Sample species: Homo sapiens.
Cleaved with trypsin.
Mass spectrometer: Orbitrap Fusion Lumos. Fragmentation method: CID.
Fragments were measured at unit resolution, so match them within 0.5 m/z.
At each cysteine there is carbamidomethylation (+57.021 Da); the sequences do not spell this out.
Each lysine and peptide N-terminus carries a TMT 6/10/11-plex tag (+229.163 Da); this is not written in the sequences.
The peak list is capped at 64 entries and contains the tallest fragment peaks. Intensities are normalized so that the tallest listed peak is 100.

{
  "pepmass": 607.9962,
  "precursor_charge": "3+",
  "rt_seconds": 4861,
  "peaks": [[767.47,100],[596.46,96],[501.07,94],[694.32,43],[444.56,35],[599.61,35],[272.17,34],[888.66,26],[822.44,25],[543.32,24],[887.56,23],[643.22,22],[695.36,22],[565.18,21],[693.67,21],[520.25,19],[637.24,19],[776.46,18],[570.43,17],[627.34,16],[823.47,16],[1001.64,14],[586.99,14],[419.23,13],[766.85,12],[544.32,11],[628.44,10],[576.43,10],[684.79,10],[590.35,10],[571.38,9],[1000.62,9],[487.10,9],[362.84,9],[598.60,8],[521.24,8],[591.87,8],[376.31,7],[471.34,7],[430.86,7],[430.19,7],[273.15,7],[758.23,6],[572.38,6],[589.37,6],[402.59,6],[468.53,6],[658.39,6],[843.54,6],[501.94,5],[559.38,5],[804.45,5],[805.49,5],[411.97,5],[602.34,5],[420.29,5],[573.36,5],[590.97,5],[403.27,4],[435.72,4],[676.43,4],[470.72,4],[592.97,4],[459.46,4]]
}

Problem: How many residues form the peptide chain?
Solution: Residues: 15.

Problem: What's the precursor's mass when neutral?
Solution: Taking the proton mass 1.00728 off the m/z and then multiplying by 3 gives 1820.967 Da.

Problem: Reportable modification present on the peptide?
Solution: Yes, specifically oxidation on M13.

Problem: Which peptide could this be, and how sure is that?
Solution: VAAVGPYIQSSTM(ox)PR (confident, 99%)

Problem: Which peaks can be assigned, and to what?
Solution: y2 272.17, b6++ 362.84, y3 419.23, y3 M+1 420.29, b7++ 444.56, b3 471.34, b8++ 501.07, y4 520.25, y4 M+1 521.24, b9++ 565.18, b4 570.43, y10++ 598.60, b10-H2O++ 599.61, y6 694.32, y6 M+1 695.36, y7 822.44, y7 M+1 823.47, b7 887.56, b8 1000.62